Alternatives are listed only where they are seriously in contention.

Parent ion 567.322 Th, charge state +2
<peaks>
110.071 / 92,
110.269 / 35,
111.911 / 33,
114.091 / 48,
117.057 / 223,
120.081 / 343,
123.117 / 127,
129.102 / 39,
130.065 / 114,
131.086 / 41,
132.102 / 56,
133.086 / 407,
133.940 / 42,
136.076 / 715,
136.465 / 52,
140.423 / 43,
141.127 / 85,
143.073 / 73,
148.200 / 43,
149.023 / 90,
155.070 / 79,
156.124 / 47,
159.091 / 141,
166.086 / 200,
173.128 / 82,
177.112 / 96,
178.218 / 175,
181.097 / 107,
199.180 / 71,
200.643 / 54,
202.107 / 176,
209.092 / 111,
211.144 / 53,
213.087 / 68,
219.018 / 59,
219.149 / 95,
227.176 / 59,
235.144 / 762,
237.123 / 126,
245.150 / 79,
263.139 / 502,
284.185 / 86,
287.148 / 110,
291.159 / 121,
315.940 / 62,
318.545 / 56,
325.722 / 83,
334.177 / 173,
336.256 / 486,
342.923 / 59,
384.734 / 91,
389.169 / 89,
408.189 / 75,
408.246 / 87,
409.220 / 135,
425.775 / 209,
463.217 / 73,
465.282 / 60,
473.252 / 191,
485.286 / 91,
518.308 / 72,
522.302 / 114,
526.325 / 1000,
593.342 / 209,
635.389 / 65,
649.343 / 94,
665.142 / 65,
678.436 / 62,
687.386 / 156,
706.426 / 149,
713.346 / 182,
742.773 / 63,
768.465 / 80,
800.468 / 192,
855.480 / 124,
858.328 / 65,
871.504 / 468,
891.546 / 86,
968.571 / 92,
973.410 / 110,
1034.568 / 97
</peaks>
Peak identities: 166.086: y1, 473.252: y4, 687.386: y6, 800.468: y7, 871.504: y8, 1034.568: y9, 263.139: b2, 334.177: b3, 855.480: b8, 235.144: a2, 409.220: int LTHG, 465.282: int ILTH, 110.071: imm H, 120.081: imm F, 136.076: imm Y
Match: VYAILTHGIF
Probability: 0.99
Mods: none; Formula: C56H84N12O13; Bonds covered: 7 of 9; Measured neutral mass: 1132.629 Da; Order taken from the database: L5-T6, H7-G8

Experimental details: Source organism: Homo sapiens. Sample details: extract: HLA-I bound peptides (immunoprecipitation). These are peptides measured without any protease digest. The instrument in this experiment was Orbitrap Fusion Lumos; ions were fragmented by HCD.